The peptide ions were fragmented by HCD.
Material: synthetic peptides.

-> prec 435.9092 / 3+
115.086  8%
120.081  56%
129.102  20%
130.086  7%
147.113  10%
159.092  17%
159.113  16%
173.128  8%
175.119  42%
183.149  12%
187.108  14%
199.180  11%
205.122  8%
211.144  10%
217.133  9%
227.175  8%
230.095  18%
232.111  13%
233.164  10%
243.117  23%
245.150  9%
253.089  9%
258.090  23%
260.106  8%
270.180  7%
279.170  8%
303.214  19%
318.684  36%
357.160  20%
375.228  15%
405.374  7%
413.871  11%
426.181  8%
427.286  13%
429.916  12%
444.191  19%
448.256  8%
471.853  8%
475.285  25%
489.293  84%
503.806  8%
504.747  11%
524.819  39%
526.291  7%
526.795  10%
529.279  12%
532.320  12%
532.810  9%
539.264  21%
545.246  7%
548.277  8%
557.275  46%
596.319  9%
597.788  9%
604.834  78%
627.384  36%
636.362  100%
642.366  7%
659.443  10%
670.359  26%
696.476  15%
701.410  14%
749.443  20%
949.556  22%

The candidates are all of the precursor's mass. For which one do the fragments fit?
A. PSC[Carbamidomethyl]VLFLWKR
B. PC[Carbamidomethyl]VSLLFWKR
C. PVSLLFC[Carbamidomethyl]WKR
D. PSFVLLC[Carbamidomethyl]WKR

Selected: B, PC[Carbamidomethyl]VSLLFWKR.

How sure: 0.99
Peak assignments: imm F = 120.081, imm W = 159.092, internal-VS-CO = 159.113, y1 = 175.119, internal-VS = 187.108, internal-LL-CO = 199.180, internal-LL = 227.175, a2 = 230.095, internal-C[Carbamidomethyl]V-CO = 232.111, y3++ = 245.150, b2 = 258.090, internal-C[Carbamidomethyl]V = 260.106, y2 = 303.214, y4++ = 318.684, b3 = 357.160, y5++ = 375.228, b4-H2O = 426.181, b4 = 444.191, y7++ = 475.285, y3 = 489.293, y8++ = 524.819, a5 = 529.279, b5-H2O = 539.264, b5 = 557.275, y9-NH3++ = 596.319, y9++ = 604.834, y4 = 636.362, a6 = 642.366, b6 = 670.359, y5 = 749.443, y7 = 949.556